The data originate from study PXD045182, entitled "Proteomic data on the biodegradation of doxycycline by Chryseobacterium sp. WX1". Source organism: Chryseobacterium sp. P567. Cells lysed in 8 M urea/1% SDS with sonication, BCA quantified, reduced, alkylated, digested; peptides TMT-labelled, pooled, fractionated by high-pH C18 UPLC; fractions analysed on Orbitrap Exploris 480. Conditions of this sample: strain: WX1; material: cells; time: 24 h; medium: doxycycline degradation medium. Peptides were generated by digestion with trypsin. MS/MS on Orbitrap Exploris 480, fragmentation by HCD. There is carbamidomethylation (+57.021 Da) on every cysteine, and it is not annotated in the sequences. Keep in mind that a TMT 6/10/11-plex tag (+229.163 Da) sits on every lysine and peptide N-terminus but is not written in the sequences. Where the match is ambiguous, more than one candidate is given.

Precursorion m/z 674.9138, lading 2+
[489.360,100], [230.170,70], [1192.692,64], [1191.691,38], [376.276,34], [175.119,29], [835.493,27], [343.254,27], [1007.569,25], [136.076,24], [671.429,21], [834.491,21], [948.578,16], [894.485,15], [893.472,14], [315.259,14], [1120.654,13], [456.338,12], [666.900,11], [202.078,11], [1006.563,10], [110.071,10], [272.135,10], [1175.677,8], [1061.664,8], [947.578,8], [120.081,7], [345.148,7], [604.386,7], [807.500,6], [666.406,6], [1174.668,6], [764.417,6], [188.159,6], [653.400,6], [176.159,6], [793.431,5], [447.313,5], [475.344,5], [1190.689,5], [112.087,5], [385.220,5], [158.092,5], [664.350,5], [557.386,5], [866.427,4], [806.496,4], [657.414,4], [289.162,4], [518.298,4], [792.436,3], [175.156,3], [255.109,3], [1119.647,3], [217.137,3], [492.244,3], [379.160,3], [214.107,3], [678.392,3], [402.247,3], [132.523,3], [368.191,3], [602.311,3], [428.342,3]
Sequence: LITNYILNR (prob. 99%)
Monoisotopic mass: 1347.8077 Da; Share of listed intensity explained: 36%; Cleavages seen: 8 of 8; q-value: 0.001; Neutral mass: 1347.813 Da; Stretches of unproven order: none
Assigned peaks: imm R-NH3 112.087 | imm Y 136.076 | y1-NH3 158.092 | y1 175.119 | intact tag 230.170 | y2-NH3 272.135 | y2 289.162 | a1 315.259 | b1 343.254 | int(TNY) 379.160 | y3-NH3 385.220 | y3 402.247 | a2 428.342 | b2 456.338 | int(ITNY) 492.244 | b3 557.386 | b4 671.429 | y5 678.392 | y6 792.436 | a5 806.496 | b5 834.491 | b6 947.578 | y8 1006.563